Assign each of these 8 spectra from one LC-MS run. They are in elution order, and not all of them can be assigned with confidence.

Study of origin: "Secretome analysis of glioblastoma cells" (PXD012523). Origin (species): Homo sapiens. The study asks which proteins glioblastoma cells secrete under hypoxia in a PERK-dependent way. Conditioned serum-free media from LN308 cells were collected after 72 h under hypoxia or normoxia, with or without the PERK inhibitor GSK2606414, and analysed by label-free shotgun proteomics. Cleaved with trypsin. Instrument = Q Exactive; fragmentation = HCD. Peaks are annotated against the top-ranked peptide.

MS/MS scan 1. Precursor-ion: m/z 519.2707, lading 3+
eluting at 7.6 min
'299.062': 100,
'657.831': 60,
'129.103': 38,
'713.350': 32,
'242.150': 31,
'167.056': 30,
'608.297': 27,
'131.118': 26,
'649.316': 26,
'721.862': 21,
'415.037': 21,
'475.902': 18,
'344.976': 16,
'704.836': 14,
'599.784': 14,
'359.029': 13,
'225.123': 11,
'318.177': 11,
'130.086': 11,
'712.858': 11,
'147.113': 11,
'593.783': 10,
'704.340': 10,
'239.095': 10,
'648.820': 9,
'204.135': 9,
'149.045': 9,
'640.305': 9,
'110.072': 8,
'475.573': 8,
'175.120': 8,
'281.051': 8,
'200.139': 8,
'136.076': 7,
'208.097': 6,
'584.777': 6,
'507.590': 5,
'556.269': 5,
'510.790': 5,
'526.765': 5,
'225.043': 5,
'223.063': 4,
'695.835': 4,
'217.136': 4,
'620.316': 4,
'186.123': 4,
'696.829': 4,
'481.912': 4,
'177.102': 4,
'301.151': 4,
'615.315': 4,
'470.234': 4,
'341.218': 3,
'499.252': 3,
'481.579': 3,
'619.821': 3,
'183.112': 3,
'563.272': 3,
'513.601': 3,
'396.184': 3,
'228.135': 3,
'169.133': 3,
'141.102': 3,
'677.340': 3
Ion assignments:
| m/z | ion |
|---|---|
| 147.113 | y1+ +K |
| 204.135 | y2+ +G |
| 318.177 | y3+ +N |
| 615.315 | y6+ +PAE |
| 526.765 | y9++ +SRH[Carbamidomethyl] |
| 608.297 | y10++ +Y |
| 657.831 | y11++ +V |
| 721.862 | y12++ +Q |
| 481.579 | y12+++ |
| 242.150 | b2+ +IQ |
| 341.218 | b3+ +V |
| 619.821 | b10++ |
| 129.103 | y1-H2O+ |
| 130.086 | y1-NH3+ |
| 186.123 | y2-H2O+ |
| 301.151 | y3-NH3+ |
| 599.784 | y10-NH3++ |
| 648.820 | y11-H2O++ |
| 649.316 | y11-NH3++ |
| 712.858 | y12-H2O++ |
| 713.350 | y12-NH3++ |
| 225.123 | b2-NH3+ |
| 200.139 | internal-QV-CO |
| 228.135 | internal-QV |
| 110.072 | Imm-H |
| 136.076 | Imm-Y |
| 481.912 | y12+++ 13C |
Ranking:
1. IQVYSRH[Carbamidomethyl]PAENGK (0.70)
2. anything else (0.30)

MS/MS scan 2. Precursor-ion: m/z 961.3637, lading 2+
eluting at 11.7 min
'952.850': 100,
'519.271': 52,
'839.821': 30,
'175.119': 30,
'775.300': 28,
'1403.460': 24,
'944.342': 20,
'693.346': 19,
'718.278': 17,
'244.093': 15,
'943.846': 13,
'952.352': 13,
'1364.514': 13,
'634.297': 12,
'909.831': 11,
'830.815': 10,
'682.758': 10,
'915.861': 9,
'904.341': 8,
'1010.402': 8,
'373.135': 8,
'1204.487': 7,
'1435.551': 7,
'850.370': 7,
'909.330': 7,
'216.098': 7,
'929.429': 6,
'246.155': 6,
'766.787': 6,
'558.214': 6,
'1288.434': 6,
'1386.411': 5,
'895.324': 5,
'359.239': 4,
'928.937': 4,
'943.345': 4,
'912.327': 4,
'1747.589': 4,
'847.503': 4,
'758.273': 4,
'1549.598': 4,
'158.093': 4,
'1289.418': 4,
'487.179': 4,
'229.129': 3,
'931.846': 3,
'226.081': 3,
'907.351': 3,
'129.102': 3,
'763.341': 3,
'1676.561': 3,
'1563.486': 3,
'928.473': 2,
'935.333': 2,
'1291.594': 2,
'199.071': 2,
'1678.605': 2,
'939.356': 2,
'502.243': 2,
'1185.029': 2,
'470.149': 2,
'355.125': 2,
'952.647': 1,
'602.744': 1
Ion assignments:
| m/z | ion |
|---|---|
| 175.119 | y1+ +R |
| 246.155 | y2+ +A |
| 359.239 | y3+ +L |
| 519.271 | y4+ +C[Carbamidomethyl] |
| 634.297 | y5+ +D |
| 763.341 | y6+ +E |
| 850.370 | y7+ +S |
| 1010.402 | y8+ +C[Carbamidomethyl] |
| 1204.487 | y9+ +H[Carbamidomethyl] |
| 602.744 | y9++ |
| 1364.514 | y10+ +C[Carbamidomethyl] |
| 682.758 | y10++ |
| 1435.551 | y11+ +A |
| 718.278 | y11++ |
| 1549.598 | y12+ +N |
| 775.300 | y12++ |
| 839.821 | y13++ +E |
| 904.341 | y14++ +E |
| 244.093 | b2+ +NE |
| 373.135 | b3+ +E |
| 487.179 | b4+ +N |
| 558.214 | b5+ +A |
| 912.327 | b7+ +C[Carbamidomethyl]H[Carbamidomethyl] |
| 1288.434 | b10+ +C[Carbamidomethyl]SE |
| 1403.460 | b11+ +D |
| 1563.486 | b12+ +C[Carbamidomethyl] |
| 1676.561 | b13+ +L |
| 158.093 | y1-NH3+ |
| 229.129 | y2-NH3+ |
| 502.243 | y4-NH3+ |
| 766.787 | y12-NH3++ |
| 830.815 | y13-H2O++ |
| 226.081 | b2-H2O+ |
| 355.125 | b3-H2O+ |
| 470.149 | b4-NH3+ |
| 216.098 | a2+ |
| 952.352 | prec-H2O++ |
| 952.850 | prec-NH3++ |
Ranking:
1. NEENAC[Carbamidomethyl]H[Carbamidomethyl]C[Carbamidomethyl]SEDC[Carbamidomethyl]LAR (0.90)

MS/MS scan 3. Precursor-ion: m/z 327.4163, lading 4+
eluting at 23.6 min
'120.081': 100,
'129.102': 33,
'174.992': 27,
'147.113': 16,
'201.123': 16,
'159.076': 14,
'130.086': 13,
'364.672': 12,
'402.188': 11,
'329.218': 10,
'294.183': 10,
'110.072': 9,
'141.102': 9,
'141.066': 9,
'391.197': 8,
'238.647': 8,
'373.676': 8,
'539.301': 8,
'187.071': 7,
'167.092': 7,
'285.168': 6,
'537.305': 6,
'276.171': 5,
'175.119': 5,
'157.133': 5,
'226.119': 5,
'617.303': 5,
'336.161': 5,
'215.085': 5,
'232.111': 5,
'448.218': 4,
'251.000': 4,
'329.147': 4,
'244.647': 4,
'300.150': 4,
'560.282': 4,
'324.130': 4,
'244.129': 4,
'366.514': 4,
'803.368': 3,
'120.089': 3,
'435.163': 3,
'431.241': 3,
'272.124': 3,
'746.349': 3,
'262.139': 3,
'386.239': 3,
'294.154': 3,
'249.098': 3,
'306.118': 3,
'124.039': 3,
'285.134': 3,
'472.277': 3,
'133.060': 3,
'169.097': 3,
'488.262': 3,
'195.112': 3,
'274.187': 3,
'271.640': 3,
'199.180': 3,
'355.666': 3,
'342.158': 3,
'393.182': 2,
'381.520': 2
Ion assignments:
| m/z | ion |
|---|---|
| 147.113 | y1+ +K |
| 294.183 | y2+ +F |
| 488.262 | y3+ +H[Carbamidomethyl] |
| 617.303 | y4+ +E |
| 746.349 | y5+ +E |
| 373.676 | y5++ |
| 803.368 | y6+ +G |
| 402.188 | y6++ |
| 276.171 | b2+ +FK |
| 391.197 | b3+ +D |
| 129.102 | y1-H2O+ |
| 130.086 | y1-NH3+ |
| 300.150 | y4-H2O++ |
| 364.672 | y5-H2O++ |
| 393.182 | y6-H2O++ |
| 244.129 | b4-NH3++ |
| 159.076 | internal-GE-CO |
| 187.071 | internal-GE |
| 306.118 | internal-EH[Carbamidomethyl]-H2O |
| 324.130 | internal-EH[Carbamidomethyl] |
| 342.158 | internal-H[Carbamidomethyl]F |
| 110.072 | Imm-H |
| 120.081 | Imm-F |
Ranking:
1. FKDLGEEH[Carbamidomethyl]FK (0.60)
2. FKDLGEE[Carbamidomethyl]HFK (0.05)
3. FKDLGE[Carbamidomethyl]EHFK (0.05)
4. anything else (0.30)
The fragments leave the site open.

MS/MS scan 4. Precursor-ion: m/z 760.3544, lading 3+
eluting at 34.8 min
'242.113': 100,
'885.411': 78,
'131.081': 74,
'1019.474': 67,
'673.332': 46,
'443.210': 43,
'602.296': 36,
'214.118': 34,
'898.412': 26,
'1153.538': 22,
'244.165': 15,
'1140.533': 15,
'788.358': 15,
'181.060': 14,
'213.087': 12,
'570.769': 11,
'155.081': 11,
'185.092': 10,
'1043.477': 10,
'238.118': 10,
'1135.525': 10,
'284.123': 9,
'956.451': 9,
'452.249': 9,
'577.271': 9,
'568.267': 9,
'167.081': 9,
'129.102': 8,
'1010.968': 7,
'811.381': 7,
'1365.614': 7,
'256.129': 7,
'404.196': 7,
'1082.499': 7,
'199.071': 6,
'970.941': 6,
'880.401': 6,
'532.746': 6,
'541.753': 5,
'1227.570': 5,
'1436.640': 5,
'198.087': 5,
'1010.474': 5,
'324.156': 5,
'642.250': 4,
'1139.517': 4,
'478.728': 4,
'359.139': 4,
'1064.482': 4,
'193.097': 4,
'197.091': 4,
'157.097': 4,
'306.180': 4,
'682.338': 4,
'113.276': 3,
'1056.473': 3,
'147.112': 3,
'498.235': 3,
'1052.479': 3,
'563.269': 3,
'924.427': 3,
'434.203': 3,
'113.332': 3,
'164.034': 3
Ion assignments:
| m/z | ion |
|---|---|
| 147.112 | y1+ +K |
| 244.165 | y2+ +P |
| 404.196 | y3+ +C[Carbamidomethyl] |
| 602.296 | y5+ +PT |
| 673.332 | y6+ +A |
| 788.358 | y7+ +D |
| 885.411 | y8+ +P |
| 443.210 | y8++ |
| 956.451 | y9+ +A |
| 478.728 | y9++ |
| 1043.477 | y10+ +S |
| 1140.533 | y11+ +P |
| 570.769 | y11++ |
| 1227.570 | y12+ +S |
| 970.941 | y18++ |
| 1019.474 | y19++ +P |
| 242.113 | b2+ +[Delta:H(2)C(2)]-SQ |
| 1052.479 | b9+ |
| 1139.517 | b10+ +S |
| 129.102 | y1-H2O+ |
| 434.203 | y8-H2O++ |
| 1010.474 | y19-H2O++ |
| 1010.968 | y19-NH3++ |
| 214.118 | a2+ |
| 157.097 | internal-SP-CO |
| 167.081 | internal-SP-H2O |
| 185.092 | internal-SP |
| 213.087 | internal-PD |
| 238.118 | internal-PSA-H2O |
| 256.129 | internal-PSA |
| 284.123 | internal-APD |
| 324.156 | internal-PPE |
| 359.139 | internal-PTC[Carbamidomethyl] |
| 452.249 | internal-PPEK |
| 642.250 | internal-PDAPTC[Carbamidomethyl] |
| 682.338 | internal-PPEKTE |
Ranking:
1. [Delta:H(2)C(2)]-SQPPEKTEESPSAPDAPTC[Carbamidomethyl]PK (0.85)
2. anything else (0.15)

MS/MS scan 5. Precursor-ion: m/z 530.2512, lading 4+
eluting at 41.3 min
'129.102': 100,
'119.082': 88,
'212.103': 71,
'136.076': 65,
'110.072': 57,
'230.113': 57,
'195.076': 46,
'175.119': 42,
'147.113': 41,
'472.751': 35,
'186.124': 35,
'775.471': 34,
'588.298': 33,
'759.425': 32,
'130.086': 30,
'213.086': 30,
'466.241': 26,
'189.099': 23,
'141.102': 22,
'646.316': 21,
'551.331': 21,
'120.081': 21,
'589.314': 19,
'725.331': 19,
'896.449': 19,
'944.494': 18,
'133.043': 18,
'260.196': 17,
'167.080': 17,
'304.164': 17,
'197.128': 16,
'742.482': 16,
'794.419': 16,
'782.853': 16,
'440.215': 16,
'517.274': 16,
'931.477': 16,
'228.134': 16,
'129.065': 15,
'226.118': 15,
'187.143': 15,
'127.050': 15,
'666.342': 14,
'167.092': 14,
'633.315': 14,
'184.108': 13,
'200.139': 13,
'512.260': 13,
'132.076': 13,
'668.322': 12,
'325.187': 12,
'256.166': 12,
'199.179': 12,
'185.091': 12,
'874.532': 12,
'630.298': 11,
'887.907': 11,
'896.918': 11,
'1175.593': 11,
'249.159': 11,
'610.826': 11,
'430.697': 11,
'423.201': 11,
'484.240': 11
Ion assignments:
| m/z | ion |
|---|---|
| 147.113 | y1+ +K |
| 260.196 | y2+ +L |
| 551.331 | y4+ +PH[Carbamidomethyl] |
| 794.419 | y6+ +DQ |
| 931.477 | y7+ +H |
| 466.241 | y7++ |
| 1175.593 | y9+ +PF |
| 588.298 | y9++ |
| 668.322 | y10++ +C[Carbamidomethyl] |
| 725.331 | y11++ +N |
| 782.853 | y12++ +D |
| 630.298 | y15+++ +PNL |
| 230.113 | b2+ +TQ |
| 129.102 | y1-H2O+ |
| 130.086 | y1-NH3+ |
| 887.907 | y14-NH3++ |
| 212.103 | b2-H2O+ |
| 213.086 | b2-NH3+ |
| 423.201 | b4-H2O+ |
| 325.187 | internal-PNL |
| 440.215 | internal-PNLD |
| 110.072 | Imm-H |
| 120.081 | Imm-F |
| 133.043 | Imm-C(cam) |
Ranking:
1. TQPNLDNC[Carbamidomethyl]PFHDQPH[Carbamidomethyl]LK (0.75)
2. anything else (0.25)

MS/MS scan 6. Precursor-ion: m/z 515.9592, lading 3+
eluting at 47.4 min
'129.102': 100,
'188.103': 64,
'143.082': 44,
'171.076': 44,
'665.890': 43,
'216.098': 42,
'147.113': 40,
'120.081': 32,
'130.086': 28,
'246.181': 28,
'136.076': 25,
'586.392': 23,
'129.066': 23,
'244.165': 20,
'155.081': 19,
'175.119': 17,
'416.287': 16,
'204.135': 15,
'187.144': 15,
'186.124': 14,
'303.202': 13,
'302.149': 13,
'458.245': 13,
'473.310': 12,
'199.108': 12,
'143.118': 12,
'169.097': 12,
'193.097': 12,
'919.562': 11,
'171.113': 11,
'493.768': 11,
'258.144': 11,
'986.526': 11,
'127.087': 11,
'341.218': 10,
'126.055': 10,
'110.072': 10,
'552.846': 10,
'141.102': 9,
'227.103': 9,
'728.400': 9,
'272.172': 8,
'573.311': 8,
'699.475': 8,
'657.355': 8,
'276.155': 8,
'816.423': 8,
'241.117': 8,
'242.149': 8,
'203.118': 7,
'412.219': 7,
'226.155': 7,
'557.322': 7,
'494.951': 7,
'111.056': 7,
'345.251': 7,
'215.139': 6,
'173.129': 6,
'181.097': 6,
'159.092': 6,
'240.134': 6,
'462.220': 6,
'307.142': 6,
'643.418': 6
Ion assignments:
| m/z | ion |
|---|---|
| 147.113 | y1+ +K |
| 246.181 | y2+ +V |
| 345.251 | y3+ +V |
| 173.129 | y3++ |
| 416.287 | y4+ +A |
| 586.392 | y6+ +AV |
| 699.475 | y7+ +L |
| 919.562 | y9+ +GY |
| 552.846 | y10++ +K[Carbamidomethyl] |
| 665.890 | y12++ +PE |
| 216.098 | b2+ +NT |
| 129.102 | y1-H2O+ |
| 130.086 | y1-NH3+ |
| 188.103 | a2+ |
| 242.149 | internal-AVA |
| 341.218 | internal-AVAV |
| 412.219 | internal-PEK[Carbamidomethyl] |
| 136.076 | Imm-Y |
Ranking:
1. NTPEK[Carbamidomethyl]GYLAVAVVK (0.70)
2. anything else (0.30)

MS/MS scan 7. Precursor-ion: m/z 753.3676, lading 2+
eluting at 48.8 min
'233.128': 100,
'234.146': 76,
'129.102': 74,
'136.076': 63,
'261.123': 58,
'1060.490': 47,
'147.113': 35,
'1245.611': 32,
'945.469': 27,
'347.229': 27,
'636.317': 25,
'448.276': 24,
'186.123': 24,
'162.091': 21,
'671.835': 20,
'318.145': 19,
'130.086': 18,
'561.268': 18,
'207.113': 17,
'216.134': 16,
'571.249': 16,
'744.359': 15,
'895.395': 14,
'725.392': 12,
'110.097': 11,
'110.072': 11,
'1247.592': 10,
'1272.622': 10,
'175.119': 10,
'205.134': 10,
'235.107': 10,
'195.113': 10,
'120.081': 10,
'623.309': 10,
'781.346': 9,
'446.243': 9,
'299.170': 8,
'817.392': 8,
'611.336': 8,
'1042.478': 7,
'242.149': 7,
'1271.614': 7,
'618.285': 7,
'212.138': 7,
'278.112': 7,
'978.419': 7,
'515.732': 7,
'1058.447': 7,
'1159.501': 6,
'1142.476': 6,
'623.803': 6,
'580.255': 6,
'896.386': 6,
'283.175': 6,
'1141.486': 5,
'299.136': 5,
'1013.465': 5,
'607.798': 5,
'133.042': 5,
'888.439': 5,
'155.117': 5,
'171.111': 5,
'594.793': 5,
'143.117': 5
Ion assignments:
| m/z | ion |
|---|---|
| 147.113 | y1+ +K |
| 234.146 | y2+ +S |
| 347.229 | y3+ +L |
| 448.276 | y4+ +T |
| 611.336 | y5+ +Y |
| 725.392 | y6+ +N |
| 888.439 | y7+ +Y |
| 945.469 | y8+ +G |
| 1060.490 | y9+ +D |
| 594.793 | y10++ +K |
| 1245.611 | y11+ +G |
| 623.309 | y11++ |
| 261.123 | b2+ +[Delta:H(2)C(2)]-YA |
| 318.145 | b3+ +G |
| 446.243 | b4+ +K |
| 561.268 | b5+ +D |
| 618.285 | b6+ +G |
| 781.346 | b7+ +Y |
| 895.395 | b8+ +N |
| 1058.447 | b9+ +Y |
| 1159.501 | b10+ +T |
| 580.255 | b10++ |
| 129.102 | y1-H2O+ |
| 130.086 | y1-NH3+ |
| 216.134 | y2-H2O+ |
| 1042.478 | y9-H2O+ |
| 1141.486 | b10-H2O+ |
| 1142.476 | b10-NH3+ |
| 571.249 | b10-H2O++ |
| 162.091 | a1+ |
| 233.128 | a2+ |
| 744.359 | prec-H2O++ |
| 186.123 | internal-GK |
| 278.112 | internal-YN |
| 136.076 | Imm-Y |
Ranking:
1. [Delta:H(2)C(2)]-YAGKDGYNYTLSK (0.40)
2. anything else (0.60)

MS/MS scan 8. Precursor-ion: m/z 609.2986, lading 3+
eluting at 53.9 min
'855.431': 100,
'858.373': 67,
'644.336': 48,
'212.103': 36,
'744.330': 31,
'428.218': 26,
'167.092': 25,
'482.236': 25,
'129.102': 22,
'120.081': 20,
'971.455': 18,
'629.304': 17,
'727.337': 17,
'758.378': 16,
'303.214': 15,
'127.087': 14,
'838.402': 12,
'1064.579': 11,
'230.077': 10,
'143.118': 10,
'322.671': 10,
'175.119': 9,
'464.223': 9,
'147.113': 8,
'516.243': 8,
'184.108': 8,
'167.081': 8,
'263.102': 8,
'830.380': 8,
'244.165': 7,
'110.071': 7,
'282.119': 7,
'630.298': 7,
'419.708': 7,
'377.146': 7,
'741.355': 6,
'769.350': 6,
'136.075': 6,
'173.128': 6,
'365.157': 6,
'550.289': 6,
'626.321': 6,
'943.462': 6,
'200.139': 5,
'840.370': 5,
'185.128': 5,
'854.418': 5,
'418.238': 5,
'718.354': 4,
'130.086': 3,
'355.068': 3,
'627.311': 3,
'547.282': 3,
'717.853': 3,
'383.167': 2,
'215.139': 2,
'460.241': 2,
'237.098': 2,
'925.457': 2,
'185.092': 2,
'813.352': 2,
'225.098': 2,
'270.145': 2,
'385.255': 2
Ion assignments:
| m/z | ion |
|---|---|
| 147.113 | y1+ +K |
| 303.214 | y2+ +R |
| 418.238 | y3+ +D |
| 547.282 | y4+ +E |
| 644.336 | y5+ +P |
| 322.671 | y5++ |
| 758.378 | y6+ +N |
| 855.431 | y7+ +P |
| 428.218 | y7++ |
| 282.119 | b2+ +[Carbamidomethyl]-HS |
| 383.167 | b3+ +T |
| 482.236 | b4+ +V |
| 629.304 | b5+ +F |
| 744.330 | b6+ +D |
| 858.373 | b7+ +N |
| 971.455 | b8+ +L |
| 129.102 | y1-H2O+ |
| 130.086 | y1-NH3+ |
| 626.321 | y5-H2O+ |
| 627.311 | y5-NH3+ |
| 741.355 | y6-NH3+ |
| 838.402 | y7-NH3+ |
| 419.708 | y7-NH3++ |
| 365.157 | b3-H2O+ |
| 464.223 | b4-H2O+ |
| 840.370 | b7-H2O+ |
| 167.092 | a1+ |
| 830.380 | a7+ |
| 943.462 | a8+ |
| 184.108 | internal-PN-CO |
| 212.103 | internal-PN |
| 230.077 | internal-DN |
| 263.102 | internal-FD |
| 377.146 | internal-FDN |
| 110.071 | Imm-H |
| 120.081 | Imm-F |
Ranking:
1. [Carbamidomethyl]-HSTVFDNLPNPEDRK (0.55)
2. H[Carbamidomethyl]STVFDNLPNPEDRK (0.15)
3. anything else (0.30)
The fragments leave the site open.